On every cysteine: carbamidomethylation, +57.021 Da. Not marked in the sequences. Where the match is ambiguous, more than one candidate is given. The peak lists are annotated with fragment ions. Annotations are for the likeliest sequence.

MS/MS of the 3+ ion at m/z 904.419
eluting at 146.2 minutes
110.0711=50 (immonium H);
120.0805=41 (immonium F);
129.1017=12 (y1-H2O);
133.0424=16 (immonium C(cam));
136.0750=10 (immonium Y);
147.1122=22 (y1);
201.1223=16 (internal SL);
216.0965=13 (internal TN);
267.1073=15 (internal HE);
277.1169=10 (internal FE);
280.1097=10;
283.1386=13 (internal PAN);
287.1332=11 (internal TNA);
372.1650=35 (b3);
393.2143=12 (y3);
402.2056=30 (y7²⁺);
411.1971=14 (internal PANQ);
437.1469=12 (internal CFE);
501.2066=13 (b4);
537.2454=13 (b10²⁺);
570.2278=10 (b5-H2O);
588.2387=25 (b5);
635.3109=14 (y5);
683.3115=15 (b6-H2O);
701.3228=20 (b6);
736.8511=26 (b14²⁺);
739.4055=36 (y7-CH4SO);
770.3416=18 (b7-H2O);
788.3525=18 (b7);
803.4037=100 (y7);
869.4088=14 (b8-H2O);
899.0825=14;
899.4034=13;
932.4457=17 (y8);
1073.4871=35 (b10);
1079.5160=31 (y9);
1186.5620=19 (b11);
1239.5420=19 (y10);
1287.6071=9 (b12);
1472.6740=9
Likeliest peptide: AYHESLSVADITNACFEPANQM[Oxidation]VK
Probability: 0.99
Theoretical neutral mass: 2710.2367 Da
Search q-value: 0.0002
Protein: Tubulin alpha chain (Bm2748, A0A4E9EU60)
Position in protein: 280-303
Taxon: Brugia malayi
Order not fixed by the main ion series: A1-H3, V8-D10, N13-A14, P18-A19, N20-Q21, M22-V23

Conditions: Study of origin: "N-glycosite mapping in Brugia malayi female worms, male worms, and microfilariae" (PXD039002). Organism of origin: Brugia malayi. The sample: material: whole worms; time: adult male; treatment: PNGase F deglycosylation in 18O water; extract: total tryptic peptides (no enrichment). Protease used: trypsin. MS/MS acquired on Q Exactive.